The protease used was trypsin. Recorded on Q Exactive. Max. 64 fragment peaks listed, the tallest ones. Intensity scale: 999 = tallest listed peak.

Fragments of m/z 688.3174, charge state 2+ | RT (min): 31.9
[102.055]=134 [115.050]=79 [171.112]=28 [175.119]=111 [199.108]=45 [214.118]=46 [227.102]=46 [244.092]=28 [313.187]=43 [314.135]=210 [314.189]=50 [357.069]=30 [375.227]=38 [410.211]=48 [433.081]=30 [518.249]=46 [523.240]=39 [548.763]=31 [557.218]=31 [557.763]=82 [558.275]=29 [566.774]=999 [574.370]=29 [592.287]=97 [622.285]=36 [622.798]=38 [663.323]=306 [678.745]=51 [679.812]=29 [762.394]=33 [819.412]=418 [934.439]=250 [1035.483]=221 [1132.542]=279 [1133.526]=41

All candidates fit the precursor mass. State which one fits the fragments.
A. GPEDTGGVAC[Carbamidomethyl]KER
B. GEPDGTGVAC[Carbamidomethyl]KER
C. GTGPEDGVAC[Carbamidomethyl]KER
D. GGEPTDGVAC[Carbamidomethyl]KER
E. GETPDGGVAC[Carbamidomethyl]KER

Choose D, GGEPTDGVAC[Carbamidomethyl]KER.

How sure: 99%
Peak labels:
| m/z | ion |
|---|---|
| 175.12 | y1 |
| 592.29 | y4 |
| 663.32 | y5 |
| 762.39 | y6 |
| 819.41 | y7 |
| 410.21 | y7^2+ |
| 934.44 | y8 |
| 1035.48 | y9 |
| 518.25 | y9^2+ |
| 1132.54 | y10 |
| 566.77 | y10^2+ |
| 115.05 | b2 |
| 244.09 | b3 |
| 557.22 | b6 |
| 557.76 | y10-H2O^2+ |
| 622.29 | y11-H2O^2+ |
| 171.11 | VA internal |
| 199.11 | PT internal |
| 227.10 | EP internal |
| 314.14 | PTD internal |
| 102.06 | immonium E |